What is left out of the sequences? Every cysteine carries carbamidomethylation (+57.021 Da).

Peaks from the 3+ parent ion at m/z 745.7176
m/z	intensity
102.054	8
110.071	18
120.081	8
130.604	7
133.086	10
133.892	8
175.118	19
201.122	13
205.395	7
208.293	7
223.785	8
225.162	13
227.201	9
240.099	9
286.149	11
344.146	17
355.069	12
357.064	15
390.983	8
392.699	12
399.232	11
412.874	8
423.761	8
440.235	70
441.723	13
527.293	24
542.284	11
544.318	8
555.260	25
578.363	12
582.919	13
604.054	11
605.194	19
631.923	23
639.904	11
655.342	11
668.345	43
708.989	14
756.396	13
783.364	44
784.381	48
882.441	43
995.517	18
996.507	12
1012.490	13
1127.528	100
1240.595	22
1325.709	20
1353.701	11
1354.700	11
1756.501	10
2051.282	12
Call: [Formyl]-TRLQQELDDLLVDLDHQR
Estimated confidence: likely
Other possibilities: T[Formyl]RLQQELDDLLVDLDHQR [long shot]
Positional isomers that this scan does not fully resolve.
Measured neutral mass: 2234.131 Da
Marked peaks (first sequence): a1 102.054; imm(H) 110.071; y1 175.118; b2 286.149; internal-LDD 344.146; b6++ 392.699; b3 399.232; y3 440.235; y7++ 441.723; b4 527.293; y4 555.260; b5 655.342; y5 668.345; a6 756.396; y6 783.364; b6 784.381; y7 882.441; y8 995.517; b8 1012.490; b9 1127.528; b10 1240.595; b11 1353.701; b11 iso1 1354.700

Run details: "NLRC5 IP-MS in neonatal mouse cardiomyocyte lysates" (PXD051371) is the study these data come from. The biological material was derived from Mus musculus. Neonatal mouse cardiomyocyte lysates were immunoprecipitated with an anti-NLRC5 antibody or control IgG to identify NLRC5-interacting proteins. Runs appear to come from two cell conditions, likely a negative control and NLRC5 overexpression. The peptides result from digestion with trypsin. Acquisition details: instrument Q Exactive HF, fragmentation HCD.